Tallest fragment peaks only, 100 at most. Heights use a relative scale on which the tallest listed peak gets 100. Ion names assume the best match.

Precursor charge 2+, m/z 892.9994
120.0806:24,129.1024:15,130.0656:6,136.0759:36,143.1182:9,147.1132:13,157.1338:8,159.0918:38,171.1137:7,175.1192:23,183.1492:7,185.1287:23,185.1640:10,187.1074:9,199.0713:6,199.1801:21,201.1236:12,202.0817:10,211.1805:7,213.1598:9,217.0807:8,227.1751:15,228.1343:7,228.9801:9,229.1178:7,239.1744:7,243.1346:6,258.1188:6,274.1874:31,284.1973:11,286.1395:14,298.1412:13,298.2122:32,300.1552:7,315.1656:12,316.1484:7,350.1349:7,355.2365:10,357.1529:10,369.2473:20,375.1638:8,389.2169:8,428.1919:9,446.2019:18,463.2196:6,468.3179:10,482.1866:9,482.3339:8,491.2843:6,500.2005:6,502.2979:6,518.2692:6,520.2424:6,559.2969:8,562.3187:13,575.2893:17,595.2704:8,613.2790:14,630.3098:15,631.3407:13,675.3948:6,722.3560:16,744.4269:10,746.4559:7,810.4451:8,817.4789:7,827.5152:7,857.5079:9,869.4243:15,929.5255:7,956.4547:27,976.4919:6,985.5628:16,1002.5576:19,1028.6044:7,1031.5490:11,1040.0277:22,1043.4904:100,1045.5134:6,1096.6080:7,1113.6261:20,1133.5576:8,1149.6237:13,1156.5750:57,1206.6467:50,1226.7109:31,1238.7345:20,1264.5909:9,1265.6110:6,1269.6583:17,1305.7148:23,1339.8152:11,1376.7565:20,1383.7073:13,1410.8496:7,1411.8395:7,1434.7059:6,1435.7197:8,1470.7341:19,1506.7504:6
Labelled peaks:
* 175.1192 = y1 +R
* 274.1874 = y2 +V
* 389.2169 = y3 +D
* 502.2979 = y4 +L
* 631.3407 = y5 +E
* 744.4269 = y6 +L
* 857.5079 = y7 +L
* 985.5628 = y8 +Q
* 1113.6261 = y9 +Q
* 1226.7109 = y10 +L
* 1410.8496 = y12 +AI
* 375.1638 = b3 +TSW
* 446.2019 = b4 +A
* 1096.6080 = y9-NH3
* 357.1529 = b3-H2O
* 428.1919 = b4-H2O
* 298.2122 = int AIL
* 355.2365 = int ILQ
* 159.0918 = immonium W
Candidate: TSWAILQQLLELDVR
How sure: very high, 99%
Mods: none | Elemental formula: C81H133N21O24 | Theoretical neutral mass: 1783.9832 Da | Backbone bonds with an ion: 12 of 14 | Measured neutral mass: 1783.984 Da | Order not shown by the fragments: T1-W3

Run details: Conditions of this sample: organism: Metallosphaera javensis; material: whole cells; treatment: none (host monoculture). The enzyme used for digestion was trypsin. Acquisition details: instrument Orbitrap Exploris 480, fragmentation HCD.